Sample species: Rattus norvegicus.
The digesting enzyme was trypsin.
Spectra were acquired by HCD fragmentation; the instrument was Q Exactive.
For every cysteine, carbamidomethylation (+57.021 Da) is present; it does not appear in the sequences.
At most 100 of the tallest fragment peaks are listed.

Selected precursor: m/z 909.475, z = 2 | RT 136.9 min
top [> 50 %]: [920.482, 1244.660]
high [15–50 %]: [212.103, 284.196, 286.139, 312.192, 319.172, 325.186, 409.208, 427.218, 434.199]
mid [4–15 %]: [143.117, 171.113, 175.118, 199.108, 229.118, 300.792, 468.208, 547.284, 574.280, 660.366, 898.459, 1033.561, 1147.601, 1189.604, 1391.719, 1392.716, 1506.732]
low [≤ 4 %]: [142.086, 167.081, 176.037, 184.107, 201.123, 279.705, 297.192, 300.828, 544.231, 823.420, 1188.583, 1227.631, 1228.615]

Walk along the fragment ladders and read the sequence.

Precursor neutral mass is 1816.935 Da (m/z 909.475, charge state 2+).

Here is the y series, read from the C-terminus and starting from water plus a proton (19.018):
y1 175.118: +156.100 = R
y3 319.172: +144.054 = tentatively G + S, order unknown
y4 434.199: +115.027 = D
y5 547.284: +113.085 = L/I
y6 660.366: +113.082 = L/I
y7 823.420: +163.054 = Y
y8 920.482: +97.062 = P
y9 1033.561: +113.079 = L/I
y10 1147.601: +114.040 = N
y11 1244.660: +97.059 = P
y12 1391.719: +147.059 = F
y13 1506.732: +115.013 = D
What remains between the final y ion and the whole peptide (MH+)? 311.21 = a gap that this step does not resolve

b-ion ladder, read starting at the N-terminus, from a single proton (1.007):
b1 142.086: +141.079 = L/I with the terminal +27.99
b2 199.108: +57.022 = G
b3 312.192: +113.084 = L/I
b4 427.218: +115.026 = D
b5 574.280: +147.062 = F
b(n) 898.459: +324.179 = a gap that this step does not resolve

The steps fix (fo)-LGLDFPNLPYLLD(144.054 Da)R, where a mass stands for residues that they leave open. Each L may be isoleucine.

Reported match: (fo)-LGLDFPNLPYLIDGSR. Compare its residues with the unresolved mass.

GS accounts for the 144.054 gap (calc. 144.053).
Whole peptide: calculated 1816.936 Da, measured 1816.935.

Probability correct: 85%
Matched peaks: 1244.660 (y11) | 920.482 (y8) | 312.192 (b3) | 427.218 (b4) | 319.172 (y3) | 212.103 (int. PN) | 409.208 (b4-H2O) | 286.139 (int. GLD) | 284.196 (a3) | 325.186 (int. PNL) | 434.199 (y4) | 1033.561 (y9) | 229.118 (int. LD) | 199.108 (b2) | 1147.601 (y10) | 547.284 (y5) | 898.459 (b8) | 1392.716 (y12 iso1) | 1506.732 (y13) | 175.118 (y1) | 660.366 (y6) | 171.113 (a2) | 1391.719 (y12) | 574.280 (b5) | 1227.631 (y11-NH3) | 201.123 (int. LD-CO) | 823.420 (y7) | 184.107 (int. PN-CO) | 142.086 (b1)